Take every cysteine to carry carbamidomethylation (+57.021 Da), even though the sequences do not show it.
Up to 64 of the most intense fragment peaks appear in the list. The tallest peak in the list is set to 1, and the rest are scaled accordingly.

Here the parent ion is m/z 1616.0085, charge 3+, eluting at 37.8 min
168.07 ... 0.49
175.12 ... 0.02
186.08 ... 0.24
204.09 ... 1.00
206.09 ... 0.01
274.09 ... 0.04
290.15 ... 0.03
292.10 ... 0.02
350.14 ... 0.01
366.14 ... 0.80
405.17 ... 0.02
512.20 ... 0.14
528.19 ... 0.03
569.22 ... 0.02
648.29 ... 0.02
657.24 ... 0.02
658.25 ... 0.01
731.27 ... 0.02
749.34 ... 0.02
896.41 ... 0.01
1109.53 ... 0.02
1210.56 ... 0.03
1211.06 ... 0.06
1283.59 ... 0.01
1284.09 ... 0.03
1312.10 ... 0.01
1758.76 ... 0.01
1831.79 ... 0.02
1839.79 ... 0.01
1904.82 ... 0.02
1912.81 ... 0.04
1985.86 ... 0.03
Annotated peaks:
mz,ion
175.12,y1
290.15,y2
405.17,y3
648.29,y6
749.34,y7
896.41,y8
168.07,HexNAc-2H2O oxonium
186.08,HexNAc-H2O oxonium
204.09,HexNAc oxonium
274.09,NeuAc-H2O oxonium
292.10,NeuAc oxonium
366.14,HexHexNAc oxonium
512.20,HexHexNAcFuc oxonium
528.19,Hex2HexNAc oxonium
657.24,HexHexNAcNeuAc oxonium
1210.56,Y1^2
1283.59,Y1+Fuc^2
1312.10,Y2^2
1211.06,Y1^2+i
1284.09,Y1+Fuc^2+i
Candidate: SLGSGGSVSQLFSN(+2627.95)FTGSVDDR isolated at M+1 (90%)
PTMs: an N-glycan of composition HexNAc6Hex6Fuc1NeuAc1 on N14
Monoisotopic mass: 4843.9811 Da
Backbone bonds with an ion: 6 of 21
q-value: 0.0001
Precursor neutral mass: 4845.004 Da (M+1 peak)
Order not shown by the fragments: S1-N14, G17-V19

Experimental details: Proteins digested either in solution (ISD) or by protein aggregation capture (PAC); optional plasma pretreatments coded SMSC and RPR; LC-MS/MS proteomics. The digestion used trypsin. Fragmentation used: HCD.